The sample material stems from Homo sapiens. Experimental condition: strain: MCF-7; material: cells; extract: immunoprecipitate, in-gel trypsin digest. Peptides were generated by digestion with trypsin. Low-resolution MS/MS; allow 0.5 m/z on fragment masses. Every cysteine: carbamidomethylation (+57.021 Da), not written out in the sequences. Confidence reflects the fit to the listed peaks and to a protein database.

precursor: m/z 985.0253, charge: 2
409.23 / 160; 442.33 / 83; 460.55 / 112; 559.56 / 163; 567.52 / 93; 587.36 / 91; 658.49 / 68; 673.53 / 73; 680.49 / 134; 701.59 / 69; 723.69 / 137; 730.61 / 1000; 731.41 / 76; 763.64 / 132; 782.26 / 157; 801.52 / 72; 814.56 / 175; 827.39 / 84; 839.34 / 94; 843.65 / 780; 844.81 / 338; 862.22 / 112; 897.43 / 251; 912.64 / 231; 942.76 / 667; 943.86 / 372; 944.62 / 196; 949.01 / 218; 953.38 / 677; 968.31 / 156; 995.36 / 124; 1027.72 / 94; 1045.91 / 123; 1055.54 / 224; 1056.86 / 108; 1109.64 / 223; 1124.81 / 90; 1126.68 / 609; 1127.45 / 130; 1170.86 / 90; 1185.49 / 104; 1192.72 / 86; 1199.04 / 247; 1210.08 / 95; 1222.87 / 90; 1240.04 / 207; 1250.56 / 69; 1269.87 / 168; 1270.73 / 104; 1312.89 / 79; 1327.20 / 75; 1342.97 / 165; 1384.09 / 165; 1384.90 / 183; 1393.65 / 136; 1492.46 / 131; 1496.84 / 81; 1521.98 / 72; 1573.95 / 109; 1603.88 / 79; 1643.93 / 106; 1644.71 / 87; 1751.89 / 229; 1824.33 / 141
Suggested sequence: LPDM(+15.99)LNAE(+14.02)IVLGNVQNAK
ID confidence: 85%
Could also be: LP(+15.99)DMLNAE(+14.02)IVLGNVQNAK 5%
The site of the modification is ambiguous.
Modifications: oxidation on M4 and methylation on E8
Theoretical neutral mass: 1968.0350 Da
Precursor mass error: +0.5 ppm
Protein match: U5 small nuclear ribonucleoprotein 200 kDa helicase (SNRNP200, O75643)
Location: 897-914
Protein's organism: Homo sapiens
Observed mass: 1968.036 Da
Matched peaks for the leading candidate: 442.33 [y4-H2O], 460.55 [y4], 559.56 [y5], 673.53 [y6], 730.61 [y7], 731.41 [y7+i], 843.65 [y8], 844.81 [y8+i], 897.43 [b8-NH3], 942.76 [y9], 943.86 [y9+i], 1027.72 [b9], 1109.64 [b10-NH3], 1126.68 [b10], 1199.04 [y11], 1222.87 [b11-NH3], 1240.04 [b11], 1269.87 [y12], 1270.73 [y12+i], 1384.09 [y13], 1496.84 [y14], 1643.93 [y15], 1751.89 [b16]